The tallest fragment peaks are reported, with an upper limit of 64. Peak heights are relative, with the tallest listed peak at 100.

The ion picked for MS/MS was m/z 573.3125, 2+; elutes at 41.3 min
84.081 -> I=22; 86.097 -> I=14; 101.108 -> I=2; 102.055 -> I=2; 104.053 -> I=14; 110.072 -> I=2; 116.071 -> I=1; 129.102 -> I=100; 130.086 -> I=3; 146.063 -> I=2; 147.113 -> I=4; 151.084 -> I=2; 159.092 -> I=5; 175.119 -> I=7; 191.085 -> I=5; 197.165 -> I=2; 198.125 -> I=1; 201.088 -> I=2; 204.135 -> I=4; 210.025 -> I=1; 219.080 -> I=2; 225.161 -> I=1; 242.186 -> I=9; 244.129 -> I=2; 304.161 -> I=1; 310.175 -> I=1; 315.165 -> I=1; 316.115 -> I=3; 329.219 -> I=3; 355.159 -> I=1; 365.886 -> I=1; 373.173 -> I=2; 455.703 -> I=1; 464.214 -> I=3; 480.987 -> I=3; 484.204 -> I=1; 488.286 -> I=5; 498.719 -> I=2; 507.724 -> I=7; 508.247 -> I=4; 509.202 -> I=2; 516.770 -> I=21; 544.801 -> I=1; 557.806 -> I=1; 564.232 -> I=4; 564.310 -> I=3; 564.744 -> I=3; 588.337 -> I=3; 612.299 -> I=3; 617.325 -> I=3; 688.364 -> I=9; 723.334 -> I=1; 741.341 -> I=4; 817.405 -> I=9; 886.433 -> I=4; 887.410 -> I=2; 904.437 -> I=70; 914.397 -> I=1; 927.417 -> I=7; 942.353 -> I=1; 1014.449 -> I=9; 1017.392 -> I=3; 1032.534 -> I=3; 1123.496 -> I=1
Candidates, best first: {"IKSEAEALER": "confident"}
Modifications: none | Calculated mass: 1144.6088 Da | Precursor mass error: +1.4 ppm | Species: Mus musculus | Residues the ladder does not order: A7-L8
Marked peaks: y1 (175.119) | y2 (304.161) | y4 (488.286) | y5 (617.325) | y6 (688.364) | y7 (817.405) | y8 (904.437) | y9 (1032.534) | y9++ (516.770) | b2 (242.186) | b3 (329.219) | y8-H2O (886.433) | y8-NH3 (887.410) | b2-NH3 (225.161) | prec-H2O++ (564.310) | internal EA (201.088) | Imm-K-NH3 (84.081) | Imm-L/I (86.097) | Imm-K (101.108) | Imm-E (102.055)

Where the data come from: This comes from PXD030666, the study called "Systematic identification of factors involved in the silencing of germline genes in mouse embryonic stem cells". The material is from Mus musculus. Conditions of this sample: material: embryonic stem cells; genotype: Usp7 knockout; treatment: anti-USP7 immunoprecipitation; extract: USP7 immunoprecipitate. Peptides were produced with trypsin as the protease. Instrument of acquisition: Q Exactive Plus.